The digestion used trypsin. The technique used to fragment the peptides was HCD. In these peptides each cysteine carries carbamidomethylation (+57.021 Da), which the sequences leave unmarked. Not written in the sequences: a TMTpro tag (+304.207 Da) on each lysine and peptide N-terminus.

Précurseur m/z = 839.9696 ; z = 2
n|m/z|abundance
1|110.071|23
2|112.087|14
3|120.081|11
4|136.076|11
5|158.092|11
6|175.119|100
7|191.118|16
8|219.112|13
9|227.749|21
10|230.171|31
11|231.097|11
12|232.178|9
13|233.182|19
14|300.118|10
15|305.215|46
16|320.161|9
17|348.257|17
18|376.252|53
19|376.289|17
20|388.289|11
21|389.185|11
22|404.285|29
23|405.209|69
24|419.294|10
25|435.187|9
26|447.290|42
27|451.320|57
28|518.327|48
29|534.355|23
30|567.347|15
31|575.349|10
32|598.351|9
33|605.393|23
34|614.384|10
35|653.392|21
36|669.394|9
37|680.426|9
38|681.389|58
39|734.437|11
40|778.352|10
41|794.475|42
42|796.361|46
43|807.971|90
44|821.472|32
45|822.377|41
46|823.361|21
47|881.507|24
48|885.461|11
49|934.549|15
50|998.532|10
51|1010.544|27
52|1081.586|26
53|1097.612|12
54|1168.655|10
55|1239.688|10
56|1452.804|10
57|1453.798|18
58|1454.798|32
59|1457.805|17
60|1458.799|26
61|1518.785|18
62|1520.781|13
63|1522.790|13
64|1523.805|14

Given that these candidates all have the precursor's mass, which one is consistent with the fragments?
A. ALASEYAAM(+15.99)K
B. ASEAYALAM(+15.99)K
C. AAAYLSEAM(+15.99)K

Selected: C, AAAYLSEAM(+15.99)K.

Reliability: firm
Fragment ions:
| m/z | ion |
|---|---|
| 807.971 | precursor-CH4SO^2 |
| 681.389 | b_4 |
| 451.320 | y_1 |
| 376.252 | b_1 |
| 518.327 | b_3 |
| 305.215 | tag ion |
| 447.290 | b_2 |
| 794.475 | b_5 |
| 821.472 | y_5-CH4SO |
| 1010.544 | b_7 |
| 1081.586 | b_8 |
| 881.507 | b_6 |
| 534.355 | y_2-CH4SO |
| 605.393 | y_3-CH4SO |
| 653.392 | a_4 |
| 348.257 | a_1 |
| 934.549 | y_6-CH4SO |
| 1097.612 | y_7-CH4SO |
| 734.437 | y_4-CH4SO |
| 136.076 | immonium Y |
| 885.461 | y_5 |
| 1168.655 | y_8-CH4SO |
| 1239.688 | y_9-CH4SO |
| 419.294 | a_2 |
| 598.351 | y_2 |
| 669.394 | y_3 |